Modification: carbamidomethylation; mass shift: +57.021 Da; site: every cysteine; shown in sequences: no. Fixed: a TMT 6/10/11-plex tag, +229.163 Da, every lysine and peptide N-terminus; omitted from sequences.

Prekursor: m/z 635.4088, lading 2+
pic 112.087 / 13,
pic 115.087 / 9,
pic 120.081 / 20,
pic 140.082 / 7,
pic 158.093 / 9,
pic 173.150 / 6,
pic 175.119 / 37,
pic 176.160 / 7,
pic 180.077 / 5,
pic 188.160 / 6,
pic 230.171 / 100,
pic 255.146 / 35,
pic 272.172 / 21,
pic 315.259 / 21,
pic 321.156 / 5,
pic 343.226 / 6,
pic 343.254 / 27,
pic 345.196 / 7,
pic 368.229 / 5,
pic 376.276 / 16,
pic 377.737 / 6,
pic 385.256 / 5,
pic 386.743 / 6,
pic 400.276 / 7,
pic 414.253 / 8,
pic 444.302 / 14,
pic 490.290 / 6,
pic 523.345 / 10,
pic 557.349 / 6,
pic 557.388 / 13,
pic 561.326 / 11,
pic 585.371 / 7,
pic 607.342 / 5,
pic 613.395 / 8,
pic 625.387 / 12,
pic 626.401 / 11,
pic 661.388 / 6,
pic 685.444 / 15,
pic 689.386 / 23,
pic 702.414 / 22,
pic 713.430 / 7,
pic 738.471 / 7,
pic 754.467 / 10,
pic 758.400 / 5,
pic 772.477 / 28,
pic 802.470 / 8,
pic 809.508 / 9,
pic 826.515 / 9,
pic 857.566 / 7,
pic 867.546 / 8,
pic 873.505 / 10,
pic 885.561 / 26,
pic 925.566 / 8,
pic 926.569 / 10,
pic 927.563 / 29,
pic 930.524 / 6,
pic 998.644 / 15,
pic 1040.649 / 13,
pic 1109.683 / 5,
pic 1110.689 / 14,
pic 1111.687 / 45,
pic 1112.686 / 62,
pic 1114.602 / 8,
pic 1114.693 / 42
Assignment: LTLQSLLPR
Chance of being right: 99%
Could also be: none
Mods: only the fixed ones | Formula: C55[13C]4H105N14[15N]O15 | Mass error: +0.9 ppm | Share of listed intensity explained: 50% | Precursor neutral mass: 1268.803 Da
Peak labels:
* 112.087 = R-17 immonium
* 158.093 = y1-17
* 175.119 = y1
* 230.171 = whole tag
* 255.146 = y2-17
* 272.172 = y2
* 315.259 = a1
* 343.254 = b1
* 368.229 = y3-17
* 385.256 = y3
* 444.302 = b2
* 557.388 = b3
* 585.371 = y5
* 626.401 = parent-18^2+
* 685.444 = b4
* 713.430 = y6
* 754.467 = b5-18
* 772.477 = b5
* 826.515 = y7
* 857.566 = a6
* 867.546 = b6-18
* 885.561 = b6
* 927.563 = y8
* 998.644 = b7

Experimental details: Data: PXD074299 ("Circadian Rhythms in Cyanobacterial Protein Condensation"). Sample from Synechococcus elongatus PCC 7942 = FACHB-805. Conditions of this sample: strain: PCC 7942; time: dusk; extract: insoluble pellet fraction. Peptides were produced with trypsin as the protease. Instrument used: Orbitrap Fusion Lumos. Fragmentation used: HCD.